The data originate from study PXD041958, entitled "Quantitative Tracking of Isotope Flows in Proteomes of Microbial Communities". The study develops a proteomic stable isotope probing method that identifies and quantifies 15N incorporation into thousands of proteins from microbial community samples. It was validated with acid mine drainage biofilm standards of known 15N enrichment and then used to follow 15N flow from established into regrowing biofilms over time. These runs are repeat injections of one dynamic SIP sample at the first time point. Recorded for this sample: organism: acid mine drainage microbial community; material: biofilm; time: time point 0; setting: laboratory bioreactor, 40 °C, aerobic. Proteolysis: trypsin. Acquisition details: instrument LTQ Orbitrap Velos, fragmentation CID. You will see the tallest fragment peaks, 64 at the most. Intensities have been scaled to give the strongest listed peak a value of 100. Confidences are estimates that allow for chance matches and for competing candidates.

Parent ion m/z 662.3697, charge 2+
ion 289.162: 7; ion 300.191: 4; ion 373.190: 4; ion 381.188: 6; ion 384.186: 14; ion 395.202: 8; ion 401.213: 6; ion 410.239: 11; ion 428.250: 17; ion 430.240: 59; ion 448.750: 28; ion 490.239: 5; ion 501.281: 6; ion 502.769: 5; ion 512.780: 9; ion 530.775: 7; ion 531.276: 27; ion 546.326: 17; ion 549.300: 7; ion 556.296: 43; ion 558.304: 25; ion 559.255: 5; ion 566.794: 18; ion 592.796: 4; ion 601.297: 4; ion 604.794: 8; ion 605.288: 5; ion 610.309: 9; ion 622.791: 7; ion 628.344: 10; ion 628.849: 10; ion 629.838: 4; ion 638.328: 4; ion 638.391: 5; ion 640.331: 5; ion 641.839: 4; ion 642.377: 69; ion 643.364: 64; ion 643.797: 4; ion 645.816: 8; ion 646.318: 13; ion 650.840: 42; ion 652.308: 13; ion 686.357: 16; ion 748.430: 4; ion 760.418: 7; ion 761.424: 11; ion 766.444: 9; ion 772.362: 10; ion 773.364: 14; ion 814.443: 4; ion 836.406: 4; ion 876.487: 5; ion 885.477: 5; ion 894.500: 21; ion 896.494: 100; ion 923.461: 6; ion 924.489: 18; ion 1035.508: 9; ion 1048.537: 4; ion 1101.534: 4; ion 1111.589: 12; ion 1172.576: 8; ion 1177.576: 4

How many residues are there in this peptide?
Length: 13 residues.

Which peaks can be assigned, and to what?
430.240 y4, 501.281 y5 +A, 558.304 y6 +G, 686.357 y7 +Q, 896.494 y9 +PI, 448.750 y9^2+, 512.780 y10^2+ +Q, 1111.589 y11 +S, 556.296 y11^2+, 300.191 b3 +LVS, 428.250 b4 +Q, 638.391 b6 +PI, 766.444 b7 +Q, 894.500 b9 +GA, 410.239 b4-H2O, 748.430 b7-H2O, 876.487 b9-H2O

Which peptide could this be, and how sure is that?
LVSQPIQGAPSAR - near certain, 99%

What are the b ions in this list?
b3, b4, b6, b7 and b9.

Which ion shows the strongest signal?
The annotation at m/z 896.494 is y9, which stands for the last 9 residues (PIQGAPSAR), charge 1+.

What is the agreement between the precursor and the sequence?
The computed m/z is 662.3726; the error is therefore -4.4 ppm.